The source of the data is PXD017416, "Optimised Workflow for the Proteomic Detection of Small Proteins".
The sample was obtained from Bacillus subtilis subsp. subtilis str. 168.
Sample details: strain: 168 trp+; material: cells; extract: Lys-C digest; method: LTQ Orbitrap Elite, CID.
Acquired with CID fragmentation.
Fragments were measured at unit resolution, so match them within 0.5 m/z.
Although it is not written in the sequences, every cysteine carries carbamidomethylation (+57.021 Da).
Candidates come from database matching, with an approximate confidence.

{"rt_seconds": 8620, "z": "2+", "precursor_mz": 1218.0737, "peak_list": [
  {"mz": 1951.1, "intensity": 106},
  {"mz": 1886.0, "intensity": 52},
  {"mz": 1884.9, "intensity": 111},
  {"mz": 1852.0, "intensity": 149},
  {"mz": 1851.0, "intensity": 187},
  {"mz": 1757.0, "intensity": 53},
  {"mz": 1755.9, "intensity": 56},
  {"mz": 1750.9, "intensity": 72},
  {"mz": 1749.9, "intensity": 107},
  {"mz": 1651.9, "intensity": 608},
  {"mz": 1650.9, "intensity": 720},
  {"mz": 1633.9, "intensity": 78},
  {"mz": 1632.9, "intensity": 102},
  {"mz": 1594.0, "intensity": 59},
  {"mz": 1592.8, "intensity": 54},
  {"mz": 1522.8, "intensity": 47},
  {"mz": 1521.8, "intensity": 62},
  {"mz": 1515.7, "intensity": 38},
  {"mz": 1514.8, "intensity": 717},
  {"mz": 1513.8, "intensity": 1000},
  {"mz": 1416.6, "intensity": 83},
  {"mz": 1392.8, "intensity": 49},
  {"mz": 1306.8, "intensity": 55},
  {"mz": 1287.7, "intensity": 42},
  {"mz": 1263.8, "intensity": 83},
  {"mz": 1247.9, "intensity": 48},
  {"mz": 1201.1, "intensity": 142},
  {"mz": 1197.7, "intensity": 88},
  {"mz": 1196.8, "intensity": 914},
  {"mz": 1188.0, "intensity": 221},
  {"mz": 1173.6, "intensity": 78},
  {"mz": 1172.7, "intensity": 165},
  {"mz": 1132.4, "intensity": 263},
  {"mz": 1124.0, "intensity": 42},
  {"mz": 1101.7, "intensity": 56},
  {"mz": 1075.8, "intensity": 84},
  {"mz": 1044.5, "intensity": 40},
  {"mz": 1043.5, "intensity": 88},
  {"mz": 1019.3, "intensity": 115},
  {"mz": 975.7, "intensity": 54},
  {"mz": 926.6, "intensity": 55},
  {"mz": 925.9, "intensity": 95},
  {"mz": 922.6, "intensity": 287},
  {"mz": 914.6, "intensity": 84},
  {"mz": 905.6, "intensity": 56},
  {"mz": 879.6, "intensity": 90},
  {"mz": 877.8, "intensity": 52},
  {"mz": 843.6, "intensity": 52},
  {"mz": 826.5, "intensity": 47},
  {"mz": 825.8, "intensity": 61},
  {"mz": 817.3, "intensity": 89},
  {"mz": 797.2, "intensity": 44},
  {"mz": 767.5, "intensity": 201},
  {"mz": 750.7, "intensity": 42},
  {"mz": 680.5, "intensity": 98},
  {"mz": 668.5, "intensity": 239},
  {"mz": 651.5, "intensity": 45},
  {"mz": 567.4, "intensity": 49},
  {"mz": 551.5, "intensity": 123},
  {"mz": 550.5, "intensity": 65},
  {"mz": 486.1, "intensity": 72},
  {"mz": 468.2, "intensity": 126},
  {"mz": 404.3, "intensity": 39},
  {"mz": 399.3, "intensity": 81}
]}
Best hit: [Carbamyl]-ELLSVTVHPEDEEAYEFWAK
Chance of being right: 85%
Alternatives: none
Mods: carbamylation on the N-terminus | Molecular formula: C111H159N25O37 | Calculated mass: 2434.1329 Da | Precursor mass error: -0.0 ppm | Share of listed intensity explained: 72% | Bonds covered: 17 of 19 | Protein's organism: Bacillus subtilis | Residues whose order the peaks leave open: W18-K20
Annotated peaks: 399.3 b3+, 404.3 y3+, 551.5 y4+, 567.4 b5-H2O+, 668.5 b6-H2O+, 680.5 y5+, 767.5 b7-H2O+, 826.5 y6-NH3+, 843.6 y6+, 905.6 b8-NH3+, 914.6 y7+, 922.6 b8+, 975.7 y16++, 1019.3 y17++, 1043.5 y8+, 1044.5 y8+ iso1, 1075.8 y18++, 1132.4 y19++, 1172.7 y9+, 1173.6 y9+ iso1, 1263.8 b11+, 1287.7 y10+, 1392.8 b12+, 1416.6 y11+, 1513.8 y12+, 1514.8 y12+ iso1, 1521.8 b13+, 1522.8 b13+ iso1, 1592.8 b14+, 1594.0 b14+ iso1, 1632.9 y13-H2O+, 1650.9 y13+, 1651.9 y13+ iso1, 1749.9 y14+, 1750.9 y14+ iso1, 1755.9 b15+, 1757.0 b15+ iso1, 1851.0 y15+, 1852.0 y15+ iso1, 1884.9 b16+, 1886.0 b16+ iso1